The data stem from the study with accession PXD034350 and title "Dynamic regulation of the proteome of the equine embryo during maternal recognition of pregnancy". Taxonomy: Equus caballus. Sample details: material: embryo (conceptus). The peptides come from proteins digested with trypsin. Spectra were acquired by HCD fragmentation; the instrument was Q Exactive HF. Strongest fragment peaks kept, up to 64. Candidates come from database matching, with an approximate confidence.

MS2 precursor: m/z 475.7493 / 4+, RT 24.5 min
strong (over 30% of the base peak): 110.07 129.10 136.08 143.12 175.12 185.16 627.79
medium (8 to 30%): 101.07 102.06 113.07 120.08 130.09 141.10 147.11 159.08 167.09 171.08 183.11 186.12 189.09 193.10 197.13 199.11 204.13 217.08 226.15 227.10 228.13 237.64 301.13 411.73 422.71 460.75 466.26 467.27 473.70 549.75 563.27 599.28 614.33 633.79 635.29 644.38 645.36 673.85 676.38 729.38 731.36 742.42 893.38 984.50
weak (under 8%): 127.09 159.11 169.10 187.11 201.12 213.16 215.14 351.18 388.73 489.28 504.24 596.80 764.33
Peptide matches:
#1 VIPEDGPAAH[+57.0215]NPENVKR 0.35
Precursor neutral mass: 1898.968 Da
Annotated peaks:
immonium E	102.06
immonium H	110.07
y1	175.12
a2	185.16
b2	213.16
y15^4+	422.71
y12^2+	673.85
y13^2+	731.36
y6	742.42